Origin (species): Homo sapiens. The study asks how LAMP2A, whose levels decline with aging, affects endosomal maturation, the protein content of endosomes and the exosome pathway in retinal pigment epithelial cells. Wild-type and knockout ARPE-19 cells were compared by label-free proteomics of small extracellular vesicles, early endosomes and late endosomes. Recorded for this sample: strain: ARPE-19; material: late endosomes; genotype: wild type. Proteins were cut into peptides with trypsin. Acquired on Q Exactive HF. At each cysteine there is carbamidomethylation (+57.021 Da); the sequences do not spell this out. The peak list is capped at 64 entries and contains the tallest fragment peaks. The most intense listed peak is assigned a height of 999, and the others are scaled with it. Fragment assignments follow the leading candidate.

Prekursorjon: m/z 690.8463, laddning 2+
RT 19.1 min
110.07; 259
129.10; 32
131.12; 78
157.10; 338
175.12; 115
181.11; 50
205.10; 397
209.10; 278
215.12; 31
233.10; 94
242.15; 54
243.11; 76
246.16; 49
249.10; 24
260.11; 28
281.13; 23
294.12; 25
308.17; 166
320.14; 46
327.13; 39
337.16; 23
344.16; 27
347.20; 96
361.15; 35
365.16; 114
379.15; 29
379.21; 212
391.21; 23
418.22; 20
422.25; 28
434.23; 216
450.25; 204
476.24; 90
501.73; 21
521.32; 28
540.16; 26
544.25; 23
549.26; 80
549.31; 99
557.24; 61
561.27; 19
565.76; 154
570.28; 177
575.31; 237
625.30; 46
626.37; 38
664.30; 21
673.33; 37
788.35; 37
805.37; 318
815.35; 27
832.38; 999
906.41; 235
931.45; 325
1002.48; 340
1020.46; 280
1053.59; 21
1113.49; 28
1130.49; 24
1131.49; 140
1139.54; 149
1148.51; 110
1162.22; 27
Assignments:
y1: 175.12
y4: 434.23
y5: 549.26
y8: 832.38
y9: 931.45
y10: 1002.48
y11: 1139.54
y11^2: 570.28
b2: 242.15
b3: 379.21
b4: 450.25
b5: 549.31
y8-17: 815.35
y11-18^2: 561.27
y12-18^2: 625.30
a4: 422.25
a5: 521.32
internal HA-28: 181.11
internal HA: 209.10
internal HAV: 308.17
internal QHA: 337.16
immonium H: 110.07
Candidates, best first:
1. LQHAVPADDGTTR (near certain, 99%)
Mods: none; Formula: C57H93N19O21; Theoretical neutral mass: 1379.6793 Da; Precursor error: -0.9 ppm; Explained intensity: 52%; Cleavages seen: 7 of 12; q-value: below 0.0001; Source protein: Plakophilin-4 (PKP4, Q99569); Protein positions: 497-509; Neutral mass: 1379.678 Da
Probable second peptide in the scan: TMQNTNDVETAR (2+, m/z 690.31): b2 233.10, y2 246.16, y3 347.20, b3 361.15, y4 476.24, y5 575.31